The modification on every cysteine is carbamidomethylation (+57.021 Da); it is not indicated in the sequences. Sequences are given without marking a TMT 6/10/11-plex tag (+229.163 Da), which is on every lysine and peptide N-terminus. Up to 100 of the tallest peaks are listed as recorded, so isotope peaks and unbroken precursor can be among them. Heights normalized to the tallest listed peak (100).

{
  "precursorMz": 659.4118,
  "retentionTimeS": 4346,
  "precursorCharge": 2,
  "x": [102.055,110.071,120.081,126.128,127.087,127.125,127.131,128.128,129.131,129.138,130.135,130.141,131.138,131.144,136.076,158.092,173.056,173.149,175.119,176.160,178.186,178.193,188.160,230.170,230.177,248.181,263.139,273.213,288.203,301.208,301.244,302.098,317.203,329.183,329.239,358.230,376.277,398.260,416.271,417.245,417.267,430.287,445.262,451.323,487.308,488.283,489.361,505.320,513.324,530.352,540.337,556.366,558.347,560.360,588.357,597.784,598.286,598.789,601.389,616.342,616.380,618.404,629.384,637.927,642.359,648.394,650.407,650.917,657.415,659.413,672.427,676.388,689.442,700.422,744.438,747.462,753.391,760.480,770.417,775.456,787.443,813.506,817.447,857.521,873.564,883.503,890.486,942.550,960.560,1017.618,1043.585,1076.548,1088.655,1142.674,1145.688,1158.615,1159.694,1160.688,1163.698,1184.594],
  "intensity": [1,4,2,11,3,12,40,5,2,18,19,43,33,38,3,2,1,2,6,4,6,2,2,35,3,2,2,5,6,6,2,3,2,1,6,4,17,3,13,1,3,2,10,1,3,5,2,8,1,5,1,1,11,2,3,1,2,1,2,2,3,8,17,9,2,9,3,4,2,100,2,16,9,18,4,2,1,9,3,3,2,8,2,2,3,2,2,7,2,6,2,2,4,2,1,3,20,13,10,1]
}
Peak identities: {"376.277": "y1", "505.320": "y2", "618.404": "y3", "689.442": "y4", "760.480": "y5", "873.564": "y6", "1017.618": "y8", "301.208": "b1", "358.230": "b2", "445.262": "b3", "558.347": "b4", "629.384": "b5", "700.422": "b6", "813.506": "b7", "942.550": "b8", "487.308": "y2-H2O", "540.337": "b4-H2O", "273.213": "a1", "417.267": "a3", "530.352": "a4", "601.389": "a5", "672.427": "a6", "650.407": "precursor-H2O++", "659.413": "precursor++", "329.183": "internal-GSLA", "102.055": "Imm-E", "230.170": "intact tag", "126.128": "reporter ion", "127.125": "reporter ion", "127.131": "reporter ion", "128.128": "reporter ion", "129.131": "reporter ion", "129.138": "reporter ion", "130.135": "reporter ion", "130.141": "reporter ion", "131.138": "reporter ion", "131.144": "reporter ion"}
Match: AGSLAALEK (99%)
Mods: only the fixed ones
Molecular formula: C53[13C]8H106N12[15N]2O17
Error: +1.6 ppm
From protein: Smoothelin (SMTN, P53814)
Observed mass: 1316.809 Da
Order taken from the database: none

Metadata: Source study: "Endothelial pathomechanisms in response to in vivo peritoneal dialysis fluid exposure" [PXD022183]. Sample: Homo sapiens. Protease for the digest: trypsin. Run on Q Exactive, fragmented with HCD.